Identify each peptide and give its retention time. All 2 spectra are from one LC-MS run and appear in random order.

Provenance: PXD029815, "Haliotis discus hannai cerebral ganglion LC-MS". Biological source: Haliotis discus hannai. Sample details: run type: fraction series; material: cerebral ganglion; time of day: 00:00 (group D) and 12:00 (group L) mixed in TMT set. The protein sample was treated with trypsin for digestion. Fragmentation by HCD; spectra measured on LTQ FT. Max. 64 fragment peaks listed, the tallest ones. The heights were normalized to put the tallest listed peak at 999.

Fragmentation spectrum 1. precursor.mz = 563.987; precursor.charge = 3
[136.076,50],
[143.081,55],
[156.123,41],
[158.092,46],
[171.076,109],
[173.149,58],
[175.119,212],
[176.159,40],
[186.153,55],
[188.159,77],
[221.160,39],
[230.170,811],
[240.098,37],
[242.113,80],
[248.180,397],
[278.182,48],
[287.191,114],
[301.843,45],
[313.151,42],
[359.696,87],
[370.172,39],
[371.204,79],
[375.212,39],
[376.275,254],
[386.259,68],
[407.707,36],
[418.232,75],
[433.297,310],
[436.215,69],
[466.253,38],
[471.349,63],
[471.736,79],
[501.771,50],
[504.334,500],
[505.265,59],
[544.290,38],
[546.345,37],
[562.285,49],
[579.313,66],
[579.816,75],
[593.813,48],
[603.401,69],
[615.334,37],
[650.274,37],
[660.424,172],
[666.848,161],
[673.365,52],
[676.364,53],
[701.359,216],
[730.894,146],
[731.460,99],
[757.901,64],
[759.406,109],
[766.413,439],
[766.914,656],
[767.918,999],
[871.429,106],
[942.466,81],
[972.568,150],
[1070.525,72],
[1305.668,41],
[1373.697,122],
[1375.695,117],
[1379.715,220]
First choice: [TMT6plex]-GMSGRP[Oxidation]GAAGVAGK[TMT6plex], 99%
Annotated peaks:
[136.076,50] none,
[143.081,55] none,
[156.123,41] none,
[158.092,46] none,
[171.076,109] none,
[173.149,58] none,
[175.119,212] none,
[176.159,40] none,
[186.153,55] none,
[188.159,77] none,
[221.160,39] none,
[230.170,811] whole tag,
[240.098,37] none,
[242.113,80] internal P[Oxidation]GA,
[248.180,397] none,
[278.182,48] none,
[287.191,114] b1,
[301.843,45] none,
[313.151,42] internal P[Oxidation]GAA,
[359.696,87] b5^2,
[370.172,39] internal P[Oxidation]GAAG,
[371.204,79] none,
[375.212,39] none,
[376.275,254] y1,
[386.259,68] none,
[407.707,36] b6-17^2,
[418.232,75] b2,
[433.297,310] y2,
[436.215,69] b7-17^2,
[466.253,38] none,
[471.349,63] none,
[471.736,79] b8-17^2,
[501.771,50] none,
[504.334,500] y3,
[505.265,59] b3,
[544.290,38] none,
[546.345,37] none,
[562.285,49] b4,
[579.313,66] none,
[579.816,75] none,
[593.813,48] b11^2,
[603.401,69] y4,
[615.334,37] none,
[650.274,37] none,
[660.424,172] y5,
[666.848,161] none,
[673.365,52] none,
[676.364,53] none,
[701.359,216] b5-17,
[730.894,146] none,
[731.460,99] y6,
[757.901,64] none,
[759.406,109] none,
[766.413,439] none,
[766.914,656] none,
[767.918,999] none,
[871.429,106] b7-17,
[942.466,81] b8-17,
[972.568,150] y9,
[1070.525,72] b10-17,
[1305.668,41] none,
[1373.697,122] none,
[1375.695,117] none,
[1379.715,220] none
RT: 13.5 min

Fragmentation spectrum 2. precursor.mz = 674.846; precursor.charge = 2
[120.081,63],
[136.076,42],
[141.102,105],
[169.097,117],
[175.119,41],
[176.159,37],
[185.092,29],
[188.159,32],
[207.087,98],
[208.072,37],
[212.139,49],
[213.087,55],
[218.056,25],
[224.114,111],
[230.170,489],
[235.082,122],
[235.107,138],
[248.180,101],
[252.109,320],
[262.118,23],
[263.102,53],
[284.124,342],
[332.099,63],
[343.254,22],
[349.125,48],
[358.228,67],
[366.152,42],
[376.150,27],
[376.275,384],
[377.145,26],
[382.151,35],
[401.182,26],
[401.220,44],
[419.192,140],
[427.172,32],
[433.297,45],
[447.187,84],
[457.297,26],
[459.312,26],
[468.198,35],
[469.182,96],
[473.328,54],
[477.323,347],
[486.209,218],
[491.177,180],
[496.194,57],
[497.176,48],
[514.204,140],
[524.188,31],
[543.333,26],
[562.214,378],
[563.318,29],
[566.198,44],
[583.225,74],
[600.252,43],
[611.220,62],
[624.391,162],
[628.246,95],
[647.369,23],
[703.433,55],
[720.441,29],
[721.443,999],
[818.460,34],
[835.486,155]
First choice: DFNHNPFTK[TMT6plex], 99%
Annotated peaks:
[120.081,63] imm(F),
[136.076,42] none,
[141.102,105] none,
[169.097,117] none,
[175.119,41] none,
[176.159,37] none,
[185.092,29] none,
[188.159,32] none,
[207.087,98] none,
[208.072,37] none,
[212.139,49] none,
[213.087,55] none,
[218.056,25] none,
[224.114,111] internal NH-28,
[230.170,489] whole tag,
[235.082,122] none,
[235.107,138] a2,
[248.180,101] none,
[252.109,320] internal NH,
[262.118,23] internal FN,
[263.102,53] b2,
[284.124,342] none,
[332.099,63] none,
[343.254,22] none,
[349.125,48] none,
[358.228,67] none,
[366.152,42] internal NHN,
[376.150,27] none,
[376.275,384] y1,
[377.145,26] b3,
[382.151,35] none,
[401.182,26] none,
[401.220,44] none,
[419.192,140] none,
[427.172,32] none,
[433.297,45] none,
[447.187,84] none,
[457.297,26] none,
[459.312,26] y2-18,
[468.198,35] none,
[469.182,96] none,
[473.328,54] none,
[477.323,347] y2,
[486.209,218] a4,
[491.177,180] none,
[496.194,57] b4-18,
[497.176,48] b4-17,
[514.204,140] b4,
[524.188,31] none,
[543.333,26] none,
[562.214,378] none,
[563.318,29] none,
[566.198,44] none,
[583.225,74] none,
[600.252,43] a5,
[611.220,62] b5-17,
[624.391,162] y3,
[628.246,95] b5,
[647.369,23] none,
[703.433,55] y4-18,
[720.441,29] none,
[721.443,999] y4,
[818.460,34] y5-17,
[835.486,155] y5
RT: 34.9 min